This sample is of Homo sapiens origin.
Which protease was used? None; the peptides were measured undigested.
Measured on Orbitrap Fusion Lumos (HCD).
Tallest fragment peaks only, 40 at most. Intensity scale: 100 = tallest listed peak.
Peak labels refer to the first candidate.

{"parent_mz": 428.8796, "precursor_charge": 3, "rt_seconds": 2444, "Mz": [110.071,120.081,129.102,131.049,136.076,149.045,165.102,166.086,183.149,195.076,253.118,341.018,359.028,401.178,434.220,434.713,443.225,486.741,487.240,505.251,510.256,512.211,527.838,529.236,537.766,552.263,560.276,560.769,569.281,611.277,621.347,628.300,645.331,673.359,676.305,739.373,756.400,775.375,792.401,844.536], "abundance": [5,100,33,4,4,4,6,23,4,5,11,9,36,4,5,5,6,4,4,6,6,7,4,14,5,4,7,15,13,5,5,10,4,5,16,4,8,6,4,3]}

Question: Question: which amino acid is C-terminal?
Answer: Residue: phenylalanine (F).

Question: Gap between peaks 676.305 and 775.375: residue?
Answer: The step is 99.070; valine (V) has residue mass 99.068 and matches it.

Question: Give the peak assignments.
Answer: 120.081 (immonium F); 166.086 (y1); 253.118 (y2); 401.178 (internal RED); 505.251 (y8++); 510.256 (y4); 529.236 (internal QRED); 560.276 (b9++); 560.769 (y9-NH3++); 569.281 (y9++); 676.305 (b5); 775.375 (b6)

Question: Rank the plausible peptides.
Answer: FQREDVKESF (almost certain)

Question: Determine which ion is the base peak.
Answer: What appears at m/z 120.081 is immonium F, namely the immonium ion of phenylalanine.

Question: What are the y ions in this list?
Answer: y1, y2, y4, y8 and y9.

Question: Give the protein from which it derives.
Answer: UDP-glucuronosyltransferase 1A1 (UGT1A1, P22309), residues 83 to 92.